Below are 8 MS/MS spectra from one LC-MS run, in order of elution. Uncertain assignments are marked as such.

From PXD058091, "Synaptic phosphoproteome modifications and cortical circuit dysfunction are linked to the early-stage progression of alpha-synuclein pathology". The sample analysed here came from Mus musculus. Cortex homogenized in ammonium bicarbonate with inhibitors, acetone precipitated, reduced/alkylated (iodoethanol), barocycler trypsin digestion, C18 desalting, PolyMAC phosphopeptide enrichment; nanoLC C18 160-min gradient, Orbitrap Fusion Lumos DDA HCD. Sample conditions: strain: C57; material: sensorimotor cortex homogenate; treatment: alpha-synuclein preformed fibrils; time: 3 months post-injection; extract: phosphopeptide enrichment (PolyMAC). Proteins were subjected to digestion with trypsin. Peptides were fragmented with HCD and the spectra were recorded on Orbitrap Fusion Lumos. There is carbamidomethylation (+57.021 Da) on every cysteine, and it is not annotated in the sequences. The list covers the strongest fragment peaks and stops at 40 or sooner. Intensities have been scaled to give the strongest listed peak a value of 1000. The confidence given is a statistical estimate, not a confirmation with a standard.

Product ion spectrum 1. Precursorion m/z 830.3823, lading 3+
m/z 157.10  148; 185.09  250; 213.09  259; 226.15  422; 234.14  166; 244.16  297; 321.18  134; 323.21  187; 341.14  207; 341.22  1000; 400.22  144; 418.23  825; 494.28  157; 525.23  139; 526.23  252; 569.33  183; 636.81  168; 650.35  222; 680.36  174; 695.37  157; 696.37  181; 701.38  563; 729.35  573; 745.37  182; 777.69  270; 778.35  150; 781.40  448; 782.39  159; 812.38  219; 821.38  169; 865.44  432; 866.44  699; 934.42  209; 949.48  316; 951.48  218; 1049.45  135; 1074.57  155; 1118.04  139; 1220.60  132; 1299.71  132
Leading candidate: AS(ph)PDQNASTHTPQSSAKPSVPSSK (40%); else ASPDQNASTHT(ph)PQSSAKPSVPSSK (25%); else ASPDQNAS(ph)THTPQSSAKPSVPSSK (15%); else ASPDQNAST(ph)HTPQSSAKPSVPSSK (5%)
Localization is not certain.
Fragment annotation (best match):
m/z 157.10  148 ?; 185.09  250 ?; 213.09  259 ?; 226.15  422 ?; 234.14  166 y2; 244.16  297 ?; 321.18  134 y3; 323.21  187 ?; 341.14  207 int PDQ; 341.22  1000 ?; 400.22  144 y4-H2O; 418.23  825 y4; 494.28  157 y10(2+); 525.23  139 ?; 526.23  252 ?; 569.33  183 ?; 636.81  168 ?; 650.35  222 y13(2+); 680.36  174 ?; 695.37  157 ?; 696.37  181 ?; 701.38  563 y7; 729.35  573 ?; 745.37  182 ?; 777.69  270 ?; 778.35  150 ?; 781.40  448 ?; 782.39  159 ?; 812.38  219 ?; 821.38  169 ?; 865.44  432 ?; 866.44  699 ?; 934.42  209 ?; 949.48  316 ?; 951.48  218 ?; 1049.45  135 ?; 1074.57  155 y11; 1118.04  139 ?; 1220.60  132 ?; 1299.71  132 ?

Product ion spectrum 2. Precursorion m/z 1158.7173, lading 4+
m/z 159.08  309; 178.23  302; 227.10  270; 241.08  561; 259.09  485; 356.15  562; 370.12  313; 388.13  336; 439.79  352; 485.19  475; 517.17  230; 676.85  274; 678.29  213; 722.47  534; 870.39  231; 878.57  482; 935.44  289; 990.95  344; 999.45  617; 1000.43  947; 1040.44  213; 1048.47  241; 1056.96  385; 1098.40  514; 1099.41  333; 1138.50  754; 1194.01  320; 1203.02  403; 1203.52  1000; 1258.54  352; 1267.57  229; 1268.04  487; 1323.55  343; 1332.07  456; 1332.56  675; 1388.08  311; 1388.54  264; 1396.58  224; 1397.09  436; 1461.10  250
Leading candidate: SAAGS(ph)EKEEEPEEEEEEEEEYDEEEEEEDDDRPPKKPR (80%); else S(ph)AAGSEKEEEPEEEEEEEEEYDEEEEEEDDDRPPKKPR (10%)
Localization is not certain.
Fragment annotation (best match):
m/z 159.08  309 b2; 178.23  302 ?; 227.10  270 int EP; 241.08  561 int EE-H2O; 259.09  485 int EE; 356.15  562 b7(2+); 370.12  313 int EEE-H2O; 388.13  336 int EEE; 439.79  352 y7(2+); 485.19  475 b6-H3PO4; 517.17  230 int EEEE; 676.85  274 y11(2+); 678.29  213 b13-H3PO4(2+); 722.47  534 y6; 870.39  231 ?; 878.57  482 y7; 935.44  289 ?; 990.95  344 y16-NH3(2+); 999.45  617 y16(2+); 1000.43  947 b10-H3PO4; 1040.44  213 ?; 1048.47  241 y17-NH3(2+); 1056.96  385 y17(2+); 1098.40  514 b10; 1099.41  333 ?; 1138.50  754 y18(2+); 1194.01  320 y19-H2O(2+); 1203.02  403 y19(2+); 1203.52  1000 y19(2+) iso1; 1258.54  352 y20-H2O(2+); 1267.57  229 ?; 1268.04  487 ?; 1323.55  343 y21-NH3(2+); 1332.07  456 y21(2+); 1332.56  675 ?; 1388.08  311 y22-NH3(2+); 1388.54  264 ?; 1396.58  224 y22(2+); 1397.09  436 y22(2+) iso1; 1461.10  250 y23(2+)

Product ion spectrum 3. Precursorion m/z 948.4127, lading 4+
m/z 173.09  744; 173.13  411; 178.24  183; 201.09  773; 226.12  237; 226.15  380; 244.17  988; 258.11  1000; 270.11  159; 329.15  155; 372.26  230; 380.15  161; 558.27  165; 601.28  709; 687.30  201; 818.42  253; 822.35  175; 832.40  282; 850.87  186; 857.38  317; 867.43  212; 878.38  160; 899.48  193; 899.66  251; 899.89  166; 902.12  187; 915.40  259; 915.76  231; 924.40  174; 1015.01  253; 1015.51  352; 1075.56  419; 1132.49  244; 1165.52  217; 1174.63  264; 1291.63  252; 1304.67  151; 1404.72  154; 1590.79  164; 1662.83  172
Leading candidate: AEGAGTEEEGT(ph)PKES(ph)EPQAAADATEVKESTEEKPK (55%); else AEGAGT(ph)EEEGT(ph)PKESEPQAAADATEVKESTEEKPK (25%); else AEGAGT(ph)EEEGTPKES(ph)EPQAAADATEVKESTEEKPK (10%)
Localization is not certain.
Fragment annotation (best match):
m/z 173.09  744 a2; 173.13  411 ?; 178.24  183 ?; 201.09  773 b2; 226.12  237 int PQ; 226.15  380 y2-H2O; 244.17  988 y2; 258.11  1000 b3; 270.11  159 ?; 329.15  155 b4; 372.26  230 y3; 380.15  161 ?; 558.27  165 ?; 601.28  709 ?; 687.30  201 ?; 818.42  253 y7; 822.35  175 ?; 832.40  282 ?; 850.87  186 ?; 857.38  317 ?; 867.43  212 ?; 878.38  160 ?; 899.48  193 ?; 899.66  251 ?; 899.89  166 ?; 902.12  187 ?; 915.40  259 ?; 915.76  231 ?; 924.40  174 ?; 1015.01  253 y19(2+); 1015.51  352 y19(2+) iso1; 1075.56  419 y9; 1132.49  244 ?; 1165.52  217 ?; 1174.63  264 y10; 1291.63  252 ?; 1304.67  151 ?; 1404.72  154 y12; 1590.79  164 y14; 1662.83  172 ?

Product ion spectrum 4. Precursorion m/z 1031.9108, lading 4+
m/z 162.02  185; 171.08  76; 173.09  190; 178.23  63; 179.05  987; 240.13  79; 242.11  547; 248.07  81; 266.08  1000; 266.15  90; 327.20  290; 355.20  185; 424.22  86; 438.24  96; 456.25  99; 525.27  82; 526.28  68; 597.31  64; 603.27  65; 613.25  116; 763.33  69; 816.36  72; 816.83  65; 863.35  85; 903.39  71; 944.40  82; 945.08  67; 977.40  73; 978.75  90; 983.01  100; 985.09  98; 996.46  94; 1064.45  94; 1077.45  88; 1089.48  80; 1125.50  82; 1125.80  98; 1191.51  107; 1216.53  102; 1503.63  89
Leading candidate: unidentified

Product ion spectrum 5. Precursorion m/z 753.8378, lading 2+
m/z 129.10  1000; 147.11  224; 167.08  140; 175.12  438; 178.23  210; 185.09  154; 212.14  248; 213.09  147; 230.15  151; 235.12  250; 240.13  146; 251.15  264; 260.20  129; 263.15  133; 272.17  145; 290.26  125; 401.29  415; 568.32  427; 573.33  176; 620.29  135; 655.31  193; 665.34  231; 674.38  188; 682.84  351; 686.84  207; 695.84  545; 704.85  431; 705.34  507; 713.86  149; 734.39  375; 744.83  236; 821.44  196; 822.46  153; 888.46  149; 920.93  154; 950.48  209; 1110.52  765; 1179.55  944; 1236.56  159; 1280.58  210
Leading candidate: KTS(ph)CEFTGDILR (99%)
Modifications: phosphorylation on S3 | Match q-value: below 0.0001 | Order not shown by the fragments: K1-T2, E5-F6, G8-D9
Fragment annotation:
m/z 129.10  1000 ?; 147.11  224 ?; 167.08  140 ?; 175.12  438 y1; 178.23  210 ?; 185.09  154 ?; 212.14  248 b2-H2O; 213.09  147 ?; 230.15  151 b2; 235.12  250 ?; 240.13  146 ?; 251.15  264 ?; 260.20  129 ?; 263.15  133 ?; 272.17  145 ?; 290.26  125 ?; 401.29  415 y3; 568.32  427 ?; 573.33  176 y5; 620.29  135 ?; 655.31  193 ?; 665.34  231 ?; 674.38  188 y6; 682.84  351 ?; 686.84  207 ?; 695.84  545 ?; 704.85  431 prec-H3PO4(2+); 705.34  507 ?; 713.86  149 ?; 734.39  375 ?; 744.83  236 prec-H2O(2+); 821.44  196 ?; 822.46  153 ?; 888.46  149 ?; 920.93  154 ?; 950.48  209 y8; 1110.52  765 y9; 1179.55  944 y10-H3PO4; 1236.56  159 ?; 1280.58  210 y11-H3PO4

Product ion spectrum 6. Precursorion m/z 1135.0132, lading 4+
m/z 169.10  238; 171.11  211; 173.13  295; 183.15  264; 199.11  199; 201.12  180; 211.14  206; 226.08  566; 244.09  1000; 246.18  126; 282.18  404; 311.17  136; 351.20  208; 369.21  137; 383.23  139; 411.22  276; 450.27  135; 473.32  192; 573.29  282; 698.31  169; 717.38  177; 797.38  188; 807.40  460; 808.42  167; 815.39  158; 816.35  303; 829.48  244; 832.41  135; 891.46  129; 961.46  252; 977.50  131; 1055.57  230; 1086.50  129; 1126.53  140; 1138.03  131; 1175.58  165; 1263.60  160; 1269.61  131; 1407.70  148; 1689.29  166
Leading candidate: ENIPT(ph)PALEPQTTVIHNPDGNKESTES(ph)SNTTIEDEDVKAR (10%); else ENIPT(ph)PALEPQTTVIHNPDGNKESTESS(ph)NTTIEDEDVKAR (10%); else ENIPT(ph)PALEPQTTVIHNPDGNKES(ph)TESSNTTIEDEDVKAR (10%)
Localization is not certain.
Fragment annotation (best match):
m/z 169.10  238 ?; 171.11  211 ?; 173.13  295 ?; 183.15  264 ?; 199.11  199 ?; 201.12  180 ?; 211.14  206 ?; 226.08  566 b2-H2O; 244.09  1000 b2; 246.18  126 ?; 282.18  404 int PAL; 311.17  136 ?; 351.20  208 ?; 369.21  137 ?; 383.23  139 ?; 411.22  276 int PALE; 450.27  135 ?; 473.32  192 y4; 573.29  282 ?; 698.31  169 ?; 717.38  177 y6; 797.38  188 ?; 807.40  460 ?; 808.42  167 ?; 815.39  158 y7-NH3; 816.35  303 ?; 829.48  244 ?; 832.41  135 y7; 891.46  129 ?; 961.46  252 y8; 977.50  131 ?; 1055.57  230 ?; 1086.50  129 ?; 1126.53  140 ?; 1138.03  131 ?; 1175.58  165 y10; 1263.60  160 ?; 1269.61  131 ?; 1407.70  148 ?; 1689.29  166 ?

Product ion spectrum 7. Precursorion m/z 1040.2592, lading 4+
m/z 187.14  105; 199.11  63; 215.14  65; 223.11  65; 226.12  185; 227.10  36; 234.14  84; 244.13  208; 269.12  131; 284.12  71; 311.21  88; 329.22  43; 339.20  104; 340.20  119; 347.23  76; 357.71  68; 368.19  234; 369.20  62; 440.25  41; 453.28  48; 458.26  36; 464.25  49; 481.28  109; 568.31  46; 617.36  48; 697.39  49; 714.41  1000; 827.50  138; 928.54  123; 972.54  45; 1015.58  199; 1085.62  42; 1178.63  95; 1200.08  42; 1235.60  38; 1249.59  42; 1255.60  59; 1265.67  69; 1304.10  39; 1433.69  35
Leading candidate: AATITGTLSRIS(ph)LNDDEEEKGTNPEGLSYSTLPGNVISK (55%); else AATITGTLSRISLNDDEEEKGT(ph)NPEGLSYSTLPGNVISK (20%); else AATITGTLS(ph)RISLNDDEEEKGTNPEGLSYSTLPGNVISK (5%)
Localization is not certain.
Fragment annotation (best match):
m/z 187.14  105 ?; 199.11  63 int PE-CO; 215.14  65 y4-NH3(2+); 223.11  65 ?; 226.12  185 b3-H2O; 227.10  36 int PE; 234.14  84 y2; 244.13  208 b3; 269.12  131 int PGN; 284.12  71 int PEG; 311.21  88 ?; 329.22  43 y3-H2O; 339.20  104 b4-H2O; 340.20  119 ?; 347.23  76 y3; 357.71  68 y7(2+); 368.19  234 int PGNV; 369.20  62 ?; 440.25  41 b5-H2O; 453.28  48 ?; 458.26  36 b5; 464.25  49 ?; 481.28  109 int PGNVI; 568.31  46 int PGNVIS; 617.36  48 y6; 697.39  49 ?; 714.41  1000 y7; 827.50  138 y8; 928.54  123 y9; 972.54  45 b10; 1015.58  199 y10; 1085.62  42 b11; 1178.63  95 y11; 1200.08  42 b23-H3PO4(2+); 1235.60  38 b12-NH3; 1249.59  42 ?; 1255.60  59 ?; 1265.67  69 y12; 1304.10  39 ?; 1433.69  35 ?

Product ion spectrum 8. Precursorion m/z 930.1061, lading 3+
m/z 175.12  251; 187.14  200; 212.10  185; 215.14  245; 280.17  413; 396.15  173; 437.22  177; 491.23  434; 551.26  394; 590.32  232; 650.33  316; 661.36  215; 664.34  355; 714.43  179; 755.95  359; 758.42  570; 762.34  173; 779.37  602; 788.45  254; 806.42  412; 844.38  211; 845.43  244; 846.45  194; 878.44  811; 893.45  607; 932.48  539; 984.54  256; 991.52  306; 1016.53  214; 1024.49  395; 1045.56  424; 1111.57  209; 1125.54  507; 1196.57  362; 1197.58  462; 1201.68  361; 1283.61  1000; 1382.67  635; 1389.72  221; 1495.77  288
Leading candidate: LTT(ph)PTYGDLNHLVSATMSGVTTCLR (70%); else LTTPTY(ph)GDLNHLVSATMSGVTTCLR (15%); else LTTPT(ph)YGDLNHLVSATMSGVTTCLR (10%)
Localization is not certain.
Fragment annotation (best match):
m/z 175.12  251 y1; 187.14  200 a2; 212.10  185 ?; 215.14  245 b2; 280.17  413 ?; 396.15  173 b3; 437.22  177 ?; 491.23  434 ?; 551.26  394 ?; 590.32  232 ?; 650.33  316 y5; 661.36  215 ?; 664.34  355 ?; 714.43  179 ?; 755.95  359 ?; 758.42  570 ?; 762.34  173 ?; 779.37  602 ?; 788.45  254 ?; 806.42  412 y7; 844.38  211 ?; 845.43  244 ?; 846.45  194 ?; 878.44  811 ?; 893.45  607 y8; 932.48  539 ?; 984.54  256 ?; 991.52  306 ?; 1016.53  214 ?; 1024.49  395 y9; 1045.56  424 ?; 1111.57  209 ?; 1125.54  507 y10; 1196.57  362 y11; 1197.58  462 y11 iso1; 1201.68  361 ?; 1283.61  1000 y12; 1382.67  635 y13; 1389.72  221 ?; 1495.77  288 y14